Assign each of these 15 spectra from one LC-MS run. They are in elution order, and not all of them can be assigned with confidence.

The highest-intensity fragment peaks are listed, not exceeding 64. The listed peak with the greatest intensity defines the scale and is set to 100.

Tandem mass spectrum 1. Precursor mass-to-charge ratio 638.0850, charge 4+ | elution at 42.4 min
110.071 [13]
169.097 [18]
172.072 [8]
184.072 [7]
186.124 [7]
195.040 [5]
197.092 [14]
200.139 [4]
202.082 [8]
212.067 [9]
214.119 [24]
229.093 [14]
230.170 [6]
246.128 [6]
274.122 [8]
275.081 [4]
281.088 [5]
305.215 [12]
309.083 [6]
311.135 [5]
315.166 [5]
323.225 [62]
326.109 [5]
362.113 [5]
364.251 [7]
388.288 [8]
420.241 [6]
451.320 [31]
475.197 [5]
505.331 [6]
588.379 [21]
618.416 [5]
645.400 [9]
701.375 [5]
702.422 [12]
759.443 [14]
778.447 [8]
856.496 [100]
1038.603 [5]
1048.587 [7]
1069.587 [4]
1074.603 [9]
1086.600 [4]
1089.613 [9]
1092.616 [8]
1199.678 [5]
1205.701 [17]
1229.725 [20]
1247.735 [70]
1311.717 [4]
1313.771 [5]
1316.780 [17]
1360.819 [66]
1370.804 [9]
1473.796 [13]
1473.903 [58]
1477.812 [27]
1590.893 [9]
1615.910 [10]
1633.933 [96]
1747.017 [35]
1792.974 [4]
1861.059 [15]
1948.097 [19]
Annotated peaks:
y1	451.32
y2	588.38
y3	645.40
y4	702.42
y5	759.44
y6	856.50
y6-NH3++	420.24
y8-H2O	1038.60
y10-H2O	1311.72
int. GGG	172.07
int. NGG	229.09
int. GGC[Carbamidomethyl]	275.08
int. SNL	315.17
int. C[Carbamidomethyl]SN	362.11
int. C[Carbamidomethyl]SNL	475.20
H immonium	110.07
intact tag	305.22
Proposed sequence: [TMTpro]-VNNGGC[Carbamidomethyl]SNLC[Carbamidomethyl]LLSPGGGHK[TMTpro]
Chance of being right: 0.90

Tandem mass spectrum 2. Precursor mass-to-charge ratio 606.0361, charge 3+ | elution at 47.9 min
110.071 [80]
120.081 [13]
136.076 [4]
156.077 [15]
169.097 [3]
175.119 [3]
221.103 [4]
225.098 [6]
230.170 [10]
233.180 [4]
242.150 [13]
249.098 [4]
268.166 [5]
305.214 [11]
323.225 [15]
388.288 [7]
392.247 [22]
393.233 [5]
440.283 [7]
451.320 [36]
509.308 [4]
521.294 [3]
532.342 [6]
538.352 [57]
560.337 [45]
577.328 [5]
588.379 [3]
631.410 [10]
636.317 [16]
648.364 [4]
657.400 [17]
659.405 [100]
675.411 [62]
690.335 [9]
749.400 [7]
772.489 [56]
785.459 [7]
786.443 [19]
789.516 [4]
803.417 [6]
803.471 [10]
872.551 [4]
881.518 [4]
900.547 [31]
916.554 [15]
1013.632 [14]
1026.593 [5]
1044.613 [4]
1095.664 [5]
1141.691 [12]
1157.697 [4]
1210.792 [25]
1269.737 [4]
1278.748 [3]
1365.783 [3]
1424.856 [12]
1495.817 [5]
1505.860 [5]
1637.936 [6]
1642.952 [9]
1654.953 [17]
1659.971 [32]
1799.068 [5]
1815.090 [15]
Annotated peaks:
y1	451.32
y2	538.35
y3	675.41
y4	803.47
y5	916.55
y6	1044.61
y7	1157.70
y10	1424.86
b1	392.25
b3	560.34
b4	659.41
b5	772.49
b6	900.55
b7	1013.63
b8	1141.69
b9	1278.75
b10	1365.78
y3-H2O	657.40
y4-H2O	785.46
y4-NH3	786.44
y4-H2O++	393.23
y6-H2O	1026.59
a3	532.34
a4	631.41
a6	872.55
int. PA	169.10
int. HS	225.10
int. LQ	242.15
int. PAV	268.17
int. PAVLQ	509.31
H immonium	110.07
intact tag	305.21
Proposed sequence: [TMTpro]-SPAVLQLQHSK[TMTpro]
Chance of being right: 0.99

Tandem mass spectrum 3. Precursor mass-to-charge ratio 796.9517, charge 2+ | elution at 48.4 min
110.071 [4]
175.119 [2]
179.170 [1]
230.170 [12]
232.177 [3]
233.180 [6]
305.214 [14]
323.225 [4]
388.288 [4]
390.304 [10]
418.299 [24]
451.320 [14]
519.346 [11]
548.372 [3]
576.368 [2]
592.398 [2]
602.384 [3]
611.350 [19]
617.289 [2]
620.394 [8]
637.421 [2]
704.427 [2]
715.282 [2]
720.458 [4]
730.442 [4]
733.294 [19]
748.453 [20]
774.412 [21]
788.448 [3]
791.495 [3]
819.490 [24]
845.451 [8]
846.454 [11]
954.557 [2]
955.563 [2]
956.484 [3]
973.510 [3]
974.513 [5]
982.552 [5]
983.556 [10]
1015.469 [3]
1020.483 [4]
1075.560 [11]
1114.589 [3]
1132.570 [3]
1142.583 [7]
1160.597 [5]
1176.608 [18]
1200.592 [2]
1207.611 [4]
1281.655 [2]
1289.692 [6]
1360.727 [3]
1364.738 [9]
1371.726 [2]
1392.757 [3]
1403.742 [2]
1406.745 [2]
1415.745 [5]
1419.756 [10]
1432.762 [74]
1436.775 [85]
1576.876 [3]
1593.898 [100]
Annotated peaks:
y1	451.32
y2	611.35
y3	774.41
y4	845.45
y5	973.51
b1	418.30
b2	519.35
b3	620.39
b4	748.45
b5	819.49
b6	982.55
b7	1142.58
y5-NH3	956.48
b3-H2O	602.38
b4-H2O	730.44
a1	390.30
a3	592.40
a4	720.46
a5	791.50
a6	954.56
a7	1114.59
intact tag	305.21
Proposed sequence: [TMTpro]-LTTQAYC[Carbamidomethyl]K[TMTpro]
Chance of being right: 0.99

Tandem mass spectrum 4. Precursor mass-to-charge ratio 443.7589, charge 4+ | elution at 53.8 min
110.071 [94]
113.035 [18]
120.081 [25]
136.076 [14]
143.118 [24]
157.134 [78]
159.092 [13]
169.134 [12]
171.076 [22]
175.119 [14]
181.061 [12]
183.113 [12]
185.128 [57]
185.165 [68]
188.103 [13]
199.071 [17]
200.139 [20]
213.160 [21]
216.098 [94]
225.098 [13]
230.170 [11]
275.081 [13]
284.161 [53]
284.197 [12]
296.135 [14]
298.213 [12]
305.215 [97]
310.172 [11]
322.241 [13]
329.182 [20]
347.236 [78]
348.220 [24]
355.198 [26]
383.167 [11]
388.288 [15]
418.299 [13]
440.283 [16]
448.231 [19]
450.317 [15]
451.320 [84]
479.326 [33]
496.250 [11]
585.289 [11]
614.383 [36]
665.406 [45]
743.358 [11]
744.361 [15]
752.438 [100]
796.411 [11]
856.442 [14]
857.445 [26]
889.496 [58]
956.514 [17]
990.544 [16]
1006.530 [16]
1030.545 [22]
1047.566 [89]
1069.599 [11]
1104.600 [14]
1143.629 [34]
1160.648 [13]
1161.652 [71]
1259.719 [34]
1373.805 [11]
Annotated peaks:
y1	175.12
y3	448.23
y4	585.29
y6	743.36
y7	856.44
H immonium	110.07
W immonium	159.09
intact tag	305.22
Proposed sequence: [TMTpro]-TNLALVIGTHSWR
Chance of being right: 0.65

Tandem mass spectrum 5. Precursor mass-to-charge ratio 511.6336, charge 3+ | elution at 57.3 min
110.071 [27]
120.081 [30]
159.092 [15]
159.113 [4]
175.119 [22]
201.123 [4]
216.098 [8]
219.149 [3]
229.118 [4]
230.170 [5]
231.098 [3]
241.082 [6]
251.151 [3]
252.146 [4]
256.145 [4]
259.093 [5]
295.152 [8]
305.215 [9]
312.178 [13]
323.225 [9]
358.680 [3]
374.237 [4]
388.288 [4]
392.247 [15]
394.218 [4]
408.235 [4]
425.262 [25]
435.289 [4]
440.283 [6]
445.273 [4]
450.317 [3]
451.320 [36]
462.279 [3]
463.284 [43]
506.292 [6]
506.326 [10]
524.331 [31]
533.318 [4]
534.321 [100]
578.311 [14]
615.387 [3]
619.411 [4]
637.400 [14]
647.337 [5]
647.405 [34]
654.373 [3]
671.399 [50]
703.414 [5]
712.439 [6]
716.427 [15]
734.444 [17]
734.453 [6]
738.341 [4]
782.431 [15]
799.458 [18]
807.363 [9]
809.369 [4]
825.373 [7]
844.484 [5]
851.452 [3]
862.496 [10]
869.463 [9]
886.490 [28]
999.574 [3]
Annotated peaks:
y1	175.12
y2	312.18
y3	425.26
y4	524.33
y5	671.40
y6	799.46
y7	886.49
y8	999.57
b1	392.25
b2	463.28
b3	534.32
b4	647.41
b5	734.44
b6	862.50
y2-NH3	295.15
y3-NH3	408.24
y5-NH3	654.37
y6-NH3	782.43
y7-NH3	869.46
b2-H2O	445.27
b5-H2O	716.43
b6-H2O	844.48
a2	435.29
a3	506.33
a4	619.41
int. LS	201.12
int. SQ	216.10
int. IH	251.15
H immonium	110.07
F immonium	120.08
intact tag	305.22
Proposed sequence: [TMTpro]-SAALSQFVIHR
Chance of being right: 0.99

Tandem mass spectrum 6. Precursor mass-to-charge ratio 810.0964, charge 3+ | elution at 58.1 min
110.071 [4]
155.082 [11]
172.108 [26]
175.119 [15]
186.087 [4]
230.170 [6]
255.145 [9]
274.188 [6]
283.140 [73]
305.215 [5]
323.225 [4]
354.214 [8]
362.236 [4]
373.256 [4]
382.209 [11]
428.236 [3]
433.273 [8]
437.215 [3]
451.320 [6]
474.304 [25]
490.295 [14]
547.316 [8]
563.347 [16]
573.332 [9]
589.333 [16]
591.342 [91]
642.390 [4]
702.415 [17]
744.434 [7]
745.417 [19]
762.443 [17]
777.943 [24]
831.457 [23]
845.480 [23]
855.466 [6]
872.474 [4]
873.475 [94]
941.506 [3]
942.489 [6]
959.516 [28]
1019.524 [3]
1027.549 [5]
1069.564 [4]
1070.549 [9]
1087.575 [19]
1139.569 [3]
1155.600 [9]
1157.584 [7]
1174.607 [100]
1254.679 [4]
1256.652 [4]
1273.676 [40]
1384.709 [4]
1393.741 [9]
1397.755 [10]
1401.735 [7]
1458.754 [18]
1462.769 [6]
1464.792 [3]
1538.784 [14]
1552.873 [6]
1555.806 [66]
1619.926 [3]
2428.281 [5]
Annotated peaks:
y1	175.12
y2	274.19
y3	373.26
y4	474.30
y5	589.33
y6	702.42
y7	831.46
y8	959.52
y9	1087.58
y10	1174.61
y11	1273.68
y12	1401.74
y13	1458.75
y14	1555.81
b1	362.24
b2	433.27
b3	490.30
b4	591.34
b6	745.42
b7	873.48
b9	1027.55
b10	1155.60
b11	1254.68
y8-H2O	941.51
y8-NH3	942.49
y9-H2O	1069.56
y9-NH3	1070.55
y10-NH3	1157.58
y11-NH3	1256.65
y12-NH3	1384.71
y14-NH3	1538.78
b4-H2O	573.33
b7-H2O	855.47
a4	563.35
a7	845.48
precursor	2428.28
int. PG	155.08
int. GQ	186.09
int. PGQ	283.14
int. PGQV	382.21
int. PGQPG	437.22
intact tag	305.22
Proposed sequence: [TMTpro]-GAGTPGQPGQVSQQELDTVVR
Chance of being right: 0.99

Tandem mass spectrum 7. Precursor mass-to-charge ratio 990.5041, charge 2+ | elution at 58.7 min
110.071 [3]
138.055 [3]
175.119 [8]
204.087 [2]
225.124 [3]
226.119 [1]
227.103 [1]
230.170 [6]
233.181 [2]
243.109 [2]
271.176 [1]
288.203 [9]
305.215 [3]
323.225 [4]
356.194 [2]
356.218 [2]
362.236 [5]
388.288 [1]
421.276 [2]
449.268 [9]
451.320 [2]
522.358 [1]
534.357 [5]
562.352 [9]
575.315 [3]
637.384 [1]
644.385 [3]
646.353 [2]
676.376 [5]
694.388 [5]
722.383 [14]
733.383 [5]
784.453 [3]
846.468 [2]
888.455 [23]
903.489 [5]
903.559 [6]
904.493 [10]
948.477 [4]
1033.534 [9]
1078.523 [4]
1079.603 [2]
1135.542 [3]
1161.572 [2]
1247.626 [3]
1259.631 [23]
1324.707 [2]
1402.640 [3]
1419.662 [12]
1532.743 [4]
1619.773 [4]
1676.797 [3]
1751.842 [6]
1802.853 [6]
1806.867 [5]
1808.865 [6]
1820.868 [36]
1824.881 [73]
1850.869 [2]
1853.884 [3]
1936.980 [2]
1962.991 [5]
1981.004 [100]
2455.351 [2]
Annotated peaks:
y1	175.12
y2	288.20
y5	575.32
y6	646.35
y7	733.38
y8	846.47
y9	903.49
y11	1161.57
b1	362.24
b2	449.27
b3	562.35
b4	722.38
b6	948.48
b9	1247.63
y2-NH3	271.18
a2	421.28
a3	534.36
a4	694.39
intact tag	305.22
Proposed sequence: [TMTpro]-GSIC[Carbamidomethyl]PEEGISAGTELR
Chance of being right: 0.99

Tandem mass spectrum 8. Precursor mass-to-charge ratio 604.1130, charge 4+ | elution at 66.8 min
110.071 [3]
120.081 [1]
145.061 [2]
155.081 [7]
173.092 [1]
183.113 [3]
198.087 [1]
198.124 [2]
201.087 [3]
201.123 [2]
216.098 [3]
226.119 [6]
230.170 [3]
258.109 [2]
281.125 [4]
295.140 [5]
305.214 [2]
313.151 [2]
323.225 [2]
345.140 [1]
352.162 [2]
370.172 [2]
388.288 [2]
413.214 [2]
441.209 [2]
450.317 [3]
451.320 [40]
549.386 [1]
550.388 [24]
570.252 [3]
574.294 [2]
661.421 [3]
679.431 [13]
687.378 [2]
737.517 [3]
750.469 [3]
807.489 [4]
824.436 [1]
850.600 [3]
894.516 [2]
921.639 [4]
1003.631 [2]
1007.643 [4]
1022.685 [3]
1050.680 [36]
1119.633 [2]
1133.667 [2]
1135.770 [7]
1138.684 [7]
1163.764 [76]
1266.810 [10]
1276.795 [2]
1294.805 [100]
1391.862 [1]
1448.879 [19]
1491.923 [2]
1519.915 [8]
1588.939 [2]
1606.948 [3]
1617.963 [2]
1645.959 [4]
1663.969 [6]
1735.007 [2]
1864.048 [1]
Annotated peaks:
y1	451.32
y2	550.39
y3	679.43
y4	750.47
y5	807.49
y6	894.52
y9	1119.63
b1	737.52
b2	850.60
b3	921.64
b4	1050.68
b5	1163.76
b6	1294.81
b7	1391.86
b8	1448.88
b9	1519.92
b10	1606.95
b11	1663.97
b12	1735.01
b13	1864.05
y3-H2O	661.42
b6-H2O	1276.80
b10-H2O	1588.94
b11-H2O	1645.96
a4	1022.69
a5	1135.77
a6	1266.81
a9	1491.92
int. SG	145.06
int. PG	155.08
int. AE-CO	173.09
int. GAS-H2O	198.09
int. AE	201.09
int. GAS	216.10
int. PGA	226.12
int. GAE	258.11
int. PGAS	313.15
int. SGAE	345.14
int. PGASG	370.17
int. PGASGA	441.21
intact tag	305.21
Proposed sequence: [TMTpro]-K[TMTpro]IAELMPGASGAEVK[TMTpro]
Chance of being right: 0.99

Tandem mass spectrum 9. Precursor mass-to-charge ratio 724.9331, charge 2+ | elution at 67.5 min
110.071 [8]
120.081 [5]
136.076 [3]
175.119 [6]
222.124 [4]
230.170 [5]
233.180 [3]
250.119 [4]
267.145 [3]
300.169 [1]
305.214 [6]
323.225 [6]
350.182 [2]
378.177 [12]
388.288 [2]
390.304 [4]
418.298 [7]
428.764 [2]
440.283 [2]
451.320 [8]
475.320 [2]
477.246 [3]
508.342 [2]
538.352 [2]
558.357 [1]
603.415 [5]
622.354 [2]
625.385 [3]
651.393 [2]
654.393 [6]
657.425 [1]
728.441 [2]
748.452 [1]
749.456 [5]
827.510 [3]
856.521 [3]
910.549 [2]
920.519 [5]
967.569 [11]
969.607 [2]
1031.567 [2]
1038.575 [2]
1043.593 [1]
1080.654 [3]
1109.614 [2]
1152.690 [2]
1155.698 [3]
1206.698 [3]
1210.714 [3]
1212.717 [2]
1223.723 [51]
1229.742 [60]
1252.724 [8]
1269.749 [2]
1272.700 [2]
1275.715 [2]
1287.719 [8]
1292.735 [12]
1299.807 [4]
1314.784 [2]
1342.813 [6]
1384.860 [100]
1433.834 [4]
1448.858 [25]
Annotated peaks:
y1	175.12
y7	728.44
y8	827.51
y10	1031.57
b1	418.30
b2	475.32
b3	622.35
b6	920.52
y3-NH3	300.17
y9-CH4SO	910.55
y10-CH4SO	967.57
b3-CH4SO	558.36
b4-CH4SO	657.43
b6-CH4SO	856.52
b7-CH4SO	969.61
a1	390.30
precursor	1448.86
intact tag	305.21
Proposed sequence: [TMTpro]-LGM[Oxidation]VQAIVAAR
Chance of being right: 0.90

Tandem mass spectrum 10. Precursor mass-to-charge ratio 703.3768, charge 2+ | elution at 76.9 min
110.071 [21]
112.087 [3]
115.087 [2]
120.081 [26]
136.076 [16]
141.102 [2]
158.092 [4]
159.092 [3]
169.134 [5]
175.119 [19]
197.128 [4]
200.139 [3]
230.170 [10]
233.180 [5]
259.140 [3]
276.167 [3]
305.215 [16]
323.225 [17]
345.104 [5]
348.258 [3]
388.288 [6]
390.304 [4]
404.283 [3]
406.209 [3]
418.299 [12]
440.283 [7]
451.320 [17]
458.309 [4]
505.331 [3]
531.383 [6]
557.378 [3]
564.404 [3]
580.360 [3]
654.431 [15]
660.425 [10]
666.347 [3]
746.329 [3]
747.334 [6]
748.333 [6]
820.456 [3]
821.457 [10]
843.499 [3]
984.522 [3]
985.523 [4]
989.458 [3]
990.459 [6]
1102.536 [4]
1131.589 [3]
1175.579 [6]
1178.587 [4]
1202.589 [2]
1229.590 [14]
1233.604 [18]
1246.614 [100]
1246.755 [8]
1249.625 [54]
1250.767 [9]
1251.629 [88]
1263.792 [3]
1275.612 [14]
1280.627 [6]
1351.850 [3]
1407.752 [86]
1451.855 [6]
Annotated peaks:
y1	175.12
y2	276.17
y5	746.33
b1	418.30
b2	531.38
b3	660.43
b4	820.46
y1-NH3	158.09
y2-NH3	259.14
y3-NH3	406.21
a1	390.30
R-NH3 immonium	112.09
F immonium	120.08
Y immonium	136.08
intact tag	305.22
Proposed sequence: [TMTpro]-LLEC[Carbamidomethyl]YFTR
Chance of being right: 0.90

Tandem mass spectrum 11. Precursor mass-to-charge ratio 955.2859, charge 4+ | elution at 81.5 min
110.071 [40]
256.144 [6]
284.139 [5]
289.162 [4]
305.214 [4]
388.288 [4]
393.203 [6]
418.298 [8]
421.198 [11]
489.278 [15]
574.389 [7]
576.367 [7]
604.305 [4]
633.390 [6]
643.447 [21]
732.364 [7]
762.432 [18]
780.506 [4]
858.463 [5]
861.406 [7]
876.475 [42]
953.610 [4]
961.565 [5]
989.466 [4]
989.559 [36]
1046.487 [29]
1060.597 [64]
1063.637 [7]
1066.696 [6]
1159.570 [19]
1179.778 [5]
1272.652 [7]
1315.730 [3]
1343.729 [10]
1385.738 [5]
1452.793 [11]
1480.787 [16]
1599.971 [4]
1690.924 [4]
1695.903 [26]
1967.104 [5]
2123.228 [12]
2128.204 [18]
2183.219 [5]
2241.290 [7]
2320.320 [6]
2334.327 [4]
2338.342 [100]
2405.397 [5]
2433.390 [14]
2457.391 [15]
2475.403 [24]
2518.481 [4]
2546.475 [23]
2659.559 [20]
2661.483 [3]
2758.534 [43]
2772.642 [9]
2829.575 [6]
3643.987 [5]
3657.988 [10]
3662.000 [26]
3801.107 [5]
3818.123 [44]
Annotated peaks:
y3	289.16
y5	489.28
y6	604.31
y7	732.36
y8	861.41
y9	989.47
y10	1046.49
y11	1159.57
y12	1272.65
y13	1385.74
y17	1695.90
y18	2128.20
y19	2241.29
y20	2338.34
y21	2475.40
y22	2661.48
y23	2758.53
y24	2829.58
b1	418.30
b3	576.37
b4	633.39
b5	762.43
b6	876.48
b7	989.56
b8	1060.60
b10	1343.73
b11	1480.79
b13	1690.92
b14	2123.23
b17	2334.33
b18	2433.39
b19	2546.48
b20	2659.56
b21	2772.64
b30	3643.99
y20-H2O	2320.32
y21-H2O	2457.39
b6-H2O	858.46
a7	961.57
a10	1315.73
a11	1452.79
a18	2405.40
a19	2518.48
precursor	3818.12
int. PW-CO	256.14
int. PW	284.14
int. PWH	421.20
int. PIK[TMTpro]	643.45
int. HPIK[TMTpro]	780.51
int. PWHPIK[TMTpro]	1063.64
H immonium	110.07
intact tag	305.21
Proposed sequence: [TMTpro]-LGTGENLAPWHPIK[TMTpro]PGGVLILGQEQDTVGGR
Chance of being right: 0.99

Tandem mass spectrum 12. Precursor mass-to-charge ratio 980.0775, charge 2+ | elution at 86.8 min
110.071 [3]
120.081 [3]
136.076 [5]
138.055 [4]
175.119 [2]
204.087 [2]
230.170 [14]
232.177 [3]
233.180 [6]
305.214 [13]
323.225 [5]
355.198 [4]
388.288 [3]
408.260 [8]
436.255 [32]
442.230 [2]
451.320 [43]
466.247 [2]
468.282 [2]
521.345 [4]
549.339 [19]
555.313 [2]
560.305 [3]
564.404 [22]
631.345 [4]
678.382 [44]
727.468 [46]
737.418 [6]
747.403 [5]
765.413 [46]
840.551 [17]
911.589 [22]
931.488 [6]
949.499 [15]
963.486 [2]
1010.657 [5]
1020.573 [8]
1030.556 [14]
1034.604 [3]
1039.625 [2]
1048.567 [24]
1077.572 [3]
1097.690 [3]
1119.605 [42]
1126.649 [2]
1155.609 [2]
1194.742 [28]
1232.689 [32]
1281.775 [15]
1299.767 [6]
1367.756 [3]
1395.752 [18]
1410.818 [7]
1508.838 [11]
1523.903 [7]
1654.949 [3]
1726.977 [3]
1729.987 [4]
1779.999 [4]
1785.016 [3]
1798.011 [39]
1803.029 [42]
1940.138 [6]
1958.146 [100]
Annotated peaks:
y1	451.32
y2	564.40
y3	727.47
y4	840.55
y5	911.59
y6	1010.66
y7	1097.69
y8	1194.74
y9	1281.78
y10	1410.82
y11	1523.90
b1	436.26
b2	549.34
b3	678.38
b4	765.41
b6	949.50
b7	1048.57
b8	1119.61
b9	1232.69
b10	1395.75
b11	1508.84
b4-H2O	747.40
b6-H2O	931.49
b7-H2O	1030.56
a1	408.26
a2	521.35
a4	737.42
a7	1020.57
a10	1367.76
int. PSVA	355.20
int. PSVAI	468.28
int. PSVAIY	631.35
Y immonium	136.08
intact tag	305.21
Proposed sequence: [TMTpro]-MLESPSVAIYIK[TMTpro]
Chance of being right: 0.99

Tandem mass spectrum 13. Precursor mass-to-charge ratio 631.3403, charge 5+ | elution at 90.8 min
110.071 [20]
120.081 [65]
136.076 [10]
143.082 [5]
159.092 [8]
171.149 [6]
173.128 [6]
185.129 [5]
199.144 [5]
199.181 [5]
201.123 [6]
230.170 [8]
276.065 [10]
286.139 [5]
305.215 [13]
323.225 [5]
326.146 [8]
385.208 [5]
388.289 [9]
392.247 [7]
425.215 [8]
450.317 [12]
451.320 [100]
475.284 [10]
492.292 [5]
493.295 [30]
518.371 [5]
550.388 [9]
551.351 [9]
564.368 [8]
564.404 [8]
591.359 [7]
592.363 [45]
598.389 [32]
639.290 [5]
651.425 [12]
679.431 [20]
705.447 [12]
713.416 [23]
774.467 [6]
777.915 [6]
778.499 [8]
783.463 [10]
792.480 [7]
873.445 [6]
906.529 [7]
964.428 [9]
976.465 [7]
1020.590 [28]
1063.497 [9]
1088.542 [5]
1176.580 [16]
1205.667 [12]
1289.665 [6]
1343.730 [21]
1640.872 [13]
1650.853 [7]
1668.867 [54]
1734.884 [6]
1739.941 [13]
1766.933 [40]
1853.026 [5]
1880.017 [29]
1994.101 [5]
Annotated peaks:
y1	451.32
y2	598.39
y3	713.42
y4	873.45
y7	1088.54
b1	392.25
b2	493.30
b3	592.36
b4	705.45
b5	792.48
b7	1020.59
b9	1343.73
b11++	777.92
b12	1668.87
b15	1994.10
b2-H2O	475.28
b5-H2O	774.47
b12-H2O	1650.85
a3	564.37
a12	1640.87
int. AA	143.08
int. TV-CO	173.13
int. LA	185.13
int. TV	201.12
int. C[Carbamidomethyl]D	276.07
int. PNN	326.15
int. PNNV	425.22
H immonium	110.07
F immonium	120.08
W immonium	159.09
intact tag	305.22
Proposed sequence: [TMTpro]-STVLSLDWHPNNVLLAAGSC[Carbamidomethyl]DFK[TMTpro]
Chance of being right: 0.99

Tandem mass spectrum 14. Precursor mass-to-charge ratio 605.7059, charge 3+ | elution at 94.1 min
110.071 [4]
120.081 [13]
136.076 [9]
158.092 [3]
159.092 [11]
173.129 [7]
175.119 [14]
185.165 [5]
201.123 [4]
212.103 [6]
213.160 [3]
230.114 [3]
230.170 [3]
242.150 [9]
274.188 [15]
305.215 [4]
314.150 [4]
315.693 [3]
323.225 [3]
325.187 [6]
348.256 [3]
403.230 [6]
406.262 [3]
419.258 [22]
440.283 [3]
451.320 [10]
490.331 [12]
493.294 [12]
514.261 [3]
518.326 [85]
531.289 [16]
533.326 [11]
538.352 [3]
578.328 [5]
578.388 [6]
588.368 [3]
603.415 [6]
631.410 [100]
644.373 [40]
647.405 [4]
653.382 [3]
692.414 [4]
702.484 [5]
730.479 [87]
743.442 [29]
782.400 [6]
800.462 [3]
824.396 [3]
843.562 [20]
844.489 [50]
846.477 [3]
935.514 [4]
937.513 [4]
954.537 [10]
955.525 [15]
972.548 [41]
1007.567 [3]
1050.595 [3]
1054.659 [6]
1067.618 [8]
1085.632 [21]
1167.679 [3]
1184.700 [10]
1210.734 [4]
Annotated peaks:
y1	175.12
y2	274.19
y3	403.23
y4	531.29
y5	644.37
y6	743.44
y7	844.49
y8	972.55
y9	1085.63
y10	1184.70
b1	419.26
b2	518.33
b3	631.41
b4	730.48
b5	843.56
y1-NH3	158.09
y4-NH3	514.26
y8-H2O	954.54
y8-NH3	955.53
y9-H2O	1067.62
y10-NH3	1167.68
b7-H2O	1054.66
a2	490.33
a3	603.42
a4	702.48
int. TV-CO	173.13
int. VI-CO	185.17
int. TV	201.12
int. QT-H2O	212.10
int. VI	213.16
int. QT	230.11
int. LQ	242.15
intact tag	305.22
Proposed sequence: [TMTpro]-NVIVLQTVLQEVR
Chance of being right: 0.99

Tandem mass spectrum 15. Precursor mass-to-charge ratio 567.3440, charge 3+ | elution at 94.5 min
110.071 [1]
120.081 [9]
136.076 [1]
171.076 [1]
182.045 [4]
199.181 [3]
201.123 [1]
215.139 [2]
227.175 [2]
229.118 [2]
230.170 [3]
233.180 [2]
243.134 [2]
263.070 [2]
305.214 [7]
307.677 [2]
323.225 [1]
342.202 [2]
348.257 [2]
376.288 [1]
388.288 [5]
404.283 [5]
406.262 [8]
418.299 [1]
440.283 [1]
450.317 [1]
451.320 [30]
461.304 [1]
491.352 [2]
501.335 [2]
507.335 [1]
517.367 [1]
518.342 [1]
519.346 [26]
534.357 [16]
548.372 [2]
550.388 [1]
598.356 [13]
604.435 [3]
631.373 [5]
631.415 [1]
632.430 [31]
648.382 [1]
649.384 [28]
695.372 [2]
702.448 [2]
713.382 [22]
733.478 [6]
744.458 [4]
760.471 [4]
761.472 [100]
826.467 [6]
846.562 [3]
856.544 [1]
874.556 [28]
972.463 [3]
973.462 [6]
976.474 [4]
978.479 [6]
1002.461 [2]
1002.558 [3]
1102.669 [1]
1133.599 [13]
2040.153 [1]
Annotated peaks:
y1	451.32
y2	598.36
y3	713.38
y4	826.47
b1	406.26
b2	519.35
b3	632.43
b4	761.47
b5	874.56
b7	1102.67
y2-CH4SO	534.36
y3-CH4SO	649.38
y3-H2O	695.37
b2-H2O	501.34
b5-H2O	856.54
a2	491.35
a3	604.44
a4	733.48
a5	846.56
int. LL-CO	199.18
int. LD-CO	201.12
int. LE-CO	215.14
int. LL	227.18
int. LD	229.12
int. LE	243.13
int. DM[Oxidation]	263.07
int. LLD	342.20
intact tag	305.21
Proposed sequence: [TMTpro]-TLLELLDM[Oxidation]K[TMTpro]
Chance of being right: 0.99

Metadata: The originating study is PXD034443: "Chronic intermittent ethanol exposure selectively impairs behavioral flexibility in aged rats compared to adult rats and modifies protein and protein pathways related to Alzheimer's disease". The biological source of the sample is Rattus norvegicus. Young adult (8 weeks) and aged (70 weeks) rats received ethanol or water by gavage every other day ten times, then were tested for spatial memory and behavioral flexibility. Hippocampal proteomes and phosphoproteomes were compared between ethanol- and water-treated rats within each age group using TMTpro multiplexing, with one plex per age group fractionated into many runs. For digestion, trypsin was used. The peptides were measured on Q Exactive HF.